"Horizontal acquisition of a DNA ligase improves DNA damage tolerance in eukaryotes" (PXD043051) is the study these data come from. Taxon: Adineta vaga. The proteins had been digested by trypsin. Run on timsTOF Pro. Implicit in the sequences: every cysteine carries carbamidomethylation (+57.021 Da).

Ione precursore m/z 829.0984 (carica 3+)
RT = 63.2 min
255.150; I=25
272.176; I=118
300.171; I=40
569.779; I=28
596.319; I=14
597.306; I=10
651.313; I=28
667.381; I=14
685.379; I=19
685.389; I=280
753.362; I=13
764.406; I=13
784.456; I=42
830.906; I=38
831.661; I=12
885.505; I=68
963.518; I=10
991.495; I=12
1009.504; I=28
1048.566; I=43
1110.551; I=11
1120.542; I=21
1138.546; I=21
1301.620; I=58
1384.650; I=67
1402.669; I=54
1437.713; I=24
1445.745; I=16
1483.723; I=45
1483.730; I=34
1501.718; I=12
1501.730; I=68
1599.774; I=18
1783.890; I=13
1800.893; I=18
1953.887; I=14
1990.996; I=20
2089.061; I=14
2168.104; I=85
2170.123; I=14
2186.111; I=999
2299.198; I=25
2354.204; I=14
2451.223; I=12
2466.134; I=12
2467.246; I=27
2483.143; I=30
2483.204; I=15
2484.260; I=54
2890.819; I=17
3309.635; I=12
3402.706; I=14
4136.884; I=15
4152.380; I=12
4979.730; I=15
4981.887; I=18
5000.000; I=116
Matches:
1. WIPVNREPASGTEYTVPGLVDGK 90%
Modifications: none | Chemical formula: C112H173N29O35 | Monoisotopic mass: 2484.2649 Da | Cleavages seen: 7 of 22 | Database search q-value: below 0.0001 | Residues the ladder does not order: V4-E13, P17-K23
Marked peaks:
- 685.39: y7
- 784.46: y8
- 885.51: y9
- 1048.57: y10
- 2089.06: y20
- 2186.11: y21
- 2299.20: y22
- 300.17: b2
- 1437.71: b13
- 1800.89: b16
- 667.38: y7-18
- 2168.10: y21-18
- 272.18: a2
- 596.32: int PVNRE